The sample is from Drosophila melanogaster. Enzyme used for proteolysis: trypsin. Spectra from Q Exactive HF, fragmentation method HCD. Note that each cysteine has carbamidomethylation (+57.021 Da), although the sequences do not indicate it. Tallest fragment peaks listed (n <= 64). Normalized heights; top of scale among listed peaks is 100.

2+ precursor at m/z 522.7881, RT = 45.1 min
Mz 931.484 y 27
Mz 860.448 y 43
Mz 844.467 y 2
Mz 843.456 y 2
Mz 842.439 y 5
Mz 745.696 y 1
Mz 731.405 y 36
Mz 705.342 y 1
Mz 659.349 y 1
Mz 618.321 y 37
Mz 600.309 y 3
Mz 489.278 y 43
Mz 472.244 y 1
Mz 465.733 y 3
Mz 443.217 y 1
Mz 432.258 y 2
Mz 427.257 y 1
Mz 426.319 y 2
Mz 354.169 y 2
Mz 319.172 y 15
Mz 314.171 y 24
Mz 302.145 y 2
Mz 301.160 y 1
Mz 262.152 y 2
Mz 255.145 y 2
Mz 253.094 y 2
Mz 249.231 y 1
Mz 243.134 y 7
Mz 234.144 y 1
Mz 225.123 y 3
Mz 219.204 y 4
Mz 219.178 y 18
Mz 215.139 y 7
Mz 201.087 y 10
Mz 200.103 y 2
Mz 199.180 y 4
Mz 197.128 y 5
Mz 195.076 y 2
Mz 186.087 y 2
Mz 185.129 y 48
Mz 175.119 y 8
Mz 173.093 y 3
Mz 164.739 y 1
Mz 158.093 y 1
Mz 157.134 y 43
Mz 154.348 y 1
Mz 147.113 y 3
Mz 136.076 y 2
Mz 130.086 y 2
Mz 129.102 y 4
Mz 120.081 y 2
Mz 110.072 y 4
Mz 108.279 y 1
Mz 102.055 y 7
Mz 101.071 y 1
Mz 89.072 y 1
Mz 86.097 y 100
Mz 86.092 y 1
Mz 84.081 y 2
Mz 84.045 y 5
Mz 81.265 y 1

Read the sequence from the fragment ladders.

Precursor m/z 522.7881, charge 2+, neutral mass 1043.562 Da.

From the C-terminus, the y series, with water plus one proton (19.018) as its origin:
y1 175.119: +156.101 = R
y2 262.152: +87.033 = S
y3 319.172: +57.020 = G
y4 432.258: +113.086 = L/I
y5 489.278: +57.020 = G
y6 618.321: +129.043 = E
y7 731.405: +113.084 = L/I
y8 860.448: +129.043 = E
y9 931.484: +71.036 = A
From the end of the y ladder to the whole peptide (MH+): 113.08 = L/I

From the N-terminus, the b series, with one proton (1.007) as its origin:
b2 185.129: +184.122 = a gap that fits A + L/I (order open)
b3 314.171: +129.042 = E
b4 427.257: +113.086 = L/I

Sequence matched: IAELEGLGSR (theoretical mass 1043.561 Da). Telling L from I takes more than these masses.

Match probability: 0.99
Fragment assignments: y1 +R = 175.119, y2 +S = 262.152, y3 +G = 319.172, y4 +L = 432.258, y5 +G = 489.278, y6 +E = 618.321, y7 +L = 731.405, y8 +E = 860.448, y9 +A = 931.484, b2 +IA = 185.129, b3 +E = 314.171, b4 +L = 427.257, y1-NH3 = 158.093, y3-H2O = 301.160, y3-NH3 = 302.145, y6-H2O = 600.309, y8-H2O = 842.439, a2 = 157.134, internal AE-CO = 173.093, internal AE = 201.087, internal EL-CO = 215.139, internal EL-H2O = 225.123, internal EL = 243.134, internal AELE = 443.217, imm. E-H2O = 84.045, imm. L/I = 86.097, imm. E = 102.055